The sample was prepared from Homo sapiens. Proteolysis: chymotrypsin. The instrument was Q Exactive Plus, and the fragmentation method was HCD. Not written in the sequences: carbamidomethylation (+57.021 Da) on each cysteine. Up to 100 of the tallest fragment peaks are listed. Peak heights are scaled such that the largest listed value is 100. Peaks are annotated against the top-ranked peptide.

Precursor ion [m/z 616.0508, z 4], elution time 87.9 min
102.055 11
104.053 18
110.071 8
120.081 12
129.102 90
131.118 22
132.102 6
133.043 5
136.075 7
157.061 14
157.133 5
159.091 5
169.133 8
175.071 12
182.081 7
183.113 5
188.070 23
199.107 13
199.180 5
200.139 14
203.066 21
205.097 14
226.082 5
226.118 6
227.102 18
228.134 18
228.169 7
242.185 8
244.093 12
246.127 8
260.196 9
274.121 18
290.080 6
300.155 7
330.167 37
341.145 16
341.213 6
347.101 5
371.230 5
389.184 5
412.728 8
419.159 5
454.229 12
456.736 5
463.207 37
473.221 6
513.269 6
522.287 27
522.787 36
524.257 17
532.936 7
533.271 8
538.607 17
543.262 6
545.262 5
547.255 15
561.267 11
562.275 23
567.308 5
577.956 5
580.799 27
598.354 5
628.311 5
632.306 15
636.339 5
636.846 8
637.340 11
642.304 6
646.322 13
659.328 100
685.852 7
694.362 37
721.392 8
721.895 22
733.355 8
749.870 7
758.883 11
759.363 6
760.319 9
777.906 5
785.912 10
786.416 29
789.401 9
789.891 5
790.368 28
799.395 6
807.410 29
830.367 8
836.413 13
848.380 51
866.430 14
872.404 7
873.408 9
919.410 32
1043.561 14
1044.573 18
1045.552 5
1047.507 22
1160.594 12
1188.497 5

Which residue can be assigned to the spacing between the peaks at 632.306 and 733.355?
The gap equals 101.049 and corresponds to threonine (T), which has a residue mass of 101.048.

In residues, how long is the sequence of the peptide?
Length: 21 residues.

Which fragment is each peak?
463.207 y3+ +CRQ
562.275 y4+ +V
659.328 y5+ +P
330.167 y5++
790.368 y6+ +M
919.410 y7+ +E
1047.507 y8+ +K
524.257 y8++
1160.594 y9+ +I
580.799 y9++
637.340 y10++ +I
694.362 y11++ +N
758.883 y12++ +E
807.410 y13++ +P
538.607 y13+++
203.066 b2+ +SD
561.267 b5+ +VKM
632.306 b6+ +A
733.355 b7+ +T
848.380 b8+ +D
473.221 b9++ +P
836.413 b15++
642.304 y5-NH3+
685.852 y11-NH3++
749.870 y12-H2O++
543.262 b5-H2O+
830.367 b8-H2O+
175.071 a2+
533.271 a5+
199.107 internal-PE-CO
200.139 internal-NI-CO
226.082 internal-EN-H2O
227.102 internal-PE
228.134 internal-NI
228.169 internal-VK
242.185 internal-IK
244.093 internal-EN
341.145 internal-PEN
371.230 internal-IKE
389.184 internal-KEM
419.159 internal-MATD
454.229 internal-PENI
567.308 internal-PENII
102.055 imm. E
104.053 imm. M
133.043 imm. C(cam)

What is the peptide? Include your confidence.
SDVKMATDPENIIKEMPVCRQ
Confidence: 99%
Competing matches: -

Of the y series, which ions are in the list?
y3, y4, y5, y6, y7, y8, y9, y10, y11, y12 and y13.